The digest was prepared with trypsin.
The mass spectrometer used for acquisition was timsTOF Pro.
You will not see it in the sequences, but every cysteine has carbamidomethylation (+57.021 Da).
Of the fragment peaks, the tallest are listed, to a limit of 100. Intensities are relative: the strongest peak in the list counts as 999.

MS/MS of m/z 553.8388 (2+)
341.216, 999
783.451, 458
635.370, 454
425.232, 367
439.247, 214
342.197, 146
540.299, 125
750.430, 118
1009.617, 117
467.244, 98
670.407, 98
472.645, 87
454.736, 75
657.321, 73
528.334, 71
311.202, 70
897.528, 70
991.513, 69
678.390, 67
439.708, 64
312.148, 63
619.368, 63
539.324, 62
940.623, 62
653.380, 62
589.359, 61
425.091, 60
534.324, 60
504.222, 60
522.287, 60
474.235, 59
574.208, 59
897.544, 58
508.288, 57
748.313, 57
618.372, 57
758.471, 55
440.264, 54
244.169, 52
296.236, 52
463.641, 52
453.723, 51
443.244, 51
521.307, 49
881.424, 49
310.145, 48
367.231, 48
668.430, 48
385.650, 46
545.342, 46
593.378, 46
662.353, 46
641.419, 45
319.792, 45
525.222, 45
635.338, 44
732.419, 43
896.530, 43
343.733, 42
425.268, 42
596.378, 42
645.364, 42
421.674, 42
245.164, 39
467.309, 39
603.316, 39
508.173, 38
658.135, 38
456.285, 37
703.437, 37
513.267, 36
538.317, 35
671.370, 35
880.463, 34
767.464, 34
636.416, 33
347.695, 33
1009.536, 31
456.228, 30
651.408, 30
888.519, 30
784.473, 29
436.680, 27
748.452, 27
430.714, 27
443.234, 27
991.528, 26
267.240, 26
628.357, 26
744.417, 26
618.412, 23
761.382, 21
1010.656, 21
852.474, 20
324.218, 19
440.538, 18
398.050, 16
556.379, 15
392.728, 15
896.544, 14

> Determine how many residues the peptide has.
10 residues in total.

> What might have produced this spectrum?
PLIDLTIPPK
Confidence in the match: confident

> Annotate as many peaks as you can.
341.216 = y3, 783.451 = y7, 635.370 = b6-18, 439.247 = b4, 342.197 = int(LID), 1009.617 = y9, 653.380 = b6, 534.324 = b5-18, 440.264 = y8-17^2, 244.169 = y2, 296.236 = a3, 443.244 = int(IDLT), 668.430 = y6, 425.268 = int(LTIP), 538.317 = y5-17, 651.408 = y6-17, 748.452 = b7-18, 896.544 = y8

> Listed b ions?
b4 and b6.

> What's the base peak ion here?
The peak at m/z 341.216 is assigned to y3, which represents the last 3 residues (PPK), charge 1+.

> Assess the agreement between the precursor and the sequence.
theoretical_mz=553.8446; error=-10.5 ppm.

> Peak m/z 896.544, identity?
The peak at m/z 896.544 belongs to y8, i.e. the last 8 residues (IDLTIPPK), charge 1+.